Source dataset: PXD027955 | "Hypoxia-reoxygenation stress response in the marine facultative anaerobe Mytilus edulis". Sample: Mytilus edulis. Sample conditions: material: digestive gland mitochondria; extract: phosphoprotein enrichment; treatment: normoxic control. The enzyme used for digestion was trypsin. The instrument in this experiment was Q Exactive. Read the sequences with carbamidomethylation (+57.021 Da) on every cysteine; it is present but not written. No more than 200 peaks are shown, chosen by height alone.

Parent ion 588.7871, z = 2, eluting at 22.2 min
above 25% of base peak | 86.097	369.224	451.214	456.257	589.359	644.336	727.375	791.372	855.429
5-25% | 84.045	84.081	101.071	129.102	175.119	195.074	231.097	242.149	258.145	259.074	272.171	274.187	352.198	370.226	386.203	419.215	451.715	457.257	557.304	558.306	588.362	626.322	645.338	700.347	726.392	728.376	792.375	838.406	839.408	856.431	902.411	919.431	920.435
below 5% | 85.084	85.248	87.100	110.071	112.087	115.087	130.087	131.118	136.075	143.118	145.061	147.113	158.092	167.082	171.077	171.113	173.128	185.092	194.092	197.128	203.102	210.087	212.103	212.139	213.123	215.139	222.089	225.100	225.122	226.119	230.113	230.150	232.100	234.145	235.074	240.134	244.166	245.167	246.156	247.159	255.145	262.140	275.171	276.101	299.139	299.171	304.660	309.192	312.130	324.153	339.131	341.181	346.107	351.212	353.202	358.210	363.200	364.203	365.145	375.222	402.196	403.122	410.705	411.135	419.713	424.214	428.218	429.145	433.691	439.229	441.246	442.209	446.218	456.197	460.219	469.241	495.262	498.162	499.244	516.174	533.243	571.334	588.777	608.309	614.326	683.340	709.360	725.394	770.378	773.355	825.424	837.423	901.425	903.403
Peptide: SGIQM[+15.9949]STSPPR (99%)
Modified residues: oxidation on M5
Chemical formula: C47H81N15O18S
Theoretical neutral mass: 1175.5605 Da
Precursor error: -0.7 ppm
Intensity explained: 70%
Bond coverage: 9 of 10
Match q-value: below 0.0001
Source protein: NDRG1 (MEDL_17547, A0A8S3R4N5)
Protein positions: 353-363
Organism: Mytilus edulis
What each peak is:
m/z 84.045: Q-NH3 immonium
m/z 86.097: L/I immonium
m/z 87.100: L/I immonium+i
m/z 101.071: Q immonium
m/z 112.087: R-NH3 immonium
m/z 143.118: GI-CO internal
m/z 145.061: b2
m/z 158.092: y1-NH3
m/z 167.082: SP-H2O internal
m/z 171.113: GI internal
m/z 175.119: y1
m/z 185.092: SP internal
m/z 230.150: a3
m/z 235.074: M[+15.9949]S internal
m/z 240.134: b3-H2O
m/z 242.149: IQ internal
m/z 255.145: y2-NH3
m/z 258.145: b3
m/z 272.171: y2
m/z 276.101: QM[+15.9949] internal
m/z 299.171: GIQ internal
m/z 351.212: y3-H2O
m/z 352.198: y3-NH3
m/z 353.202: y3-NH3+i
m/z 358.210: a4
m/z 369.224: y3
m/z 370.226: y3+i
m/z 386.203: b4
m/z 428.218: y8-CH4SO^2
m/z 439.229: y4-NH3
m/z 451.214: y8-H2O^2
m/z 451.715: y8-H2O^2+i
m/z 456.257: y4
m/z 457.257: y4+i
m/z 460.219: y8^2
m/z 469.241: b5-CH4SO
m/z 533.243: b5
m/z 557.304: y5
m/z 558.306: y5+i
m/z 626.322: y6-H2O
m/z 644.336: y6
m/z 645.338: y6+i
m/z 727.375: y7-CH4SO
m/z 728.376: y7-CH4SO+i
m/z 773.355: y7-H2O
m/z 791.372: y7
m/z 792.375: y7+i
m/z 855.429: y8-CH4SO
m/z 856.431: y8-CH4SO+i
m/z 901.425: y8-H2O
m/z 902.411: y8-NH3
m/z 919.431: y8
m/z 920.435: y8+i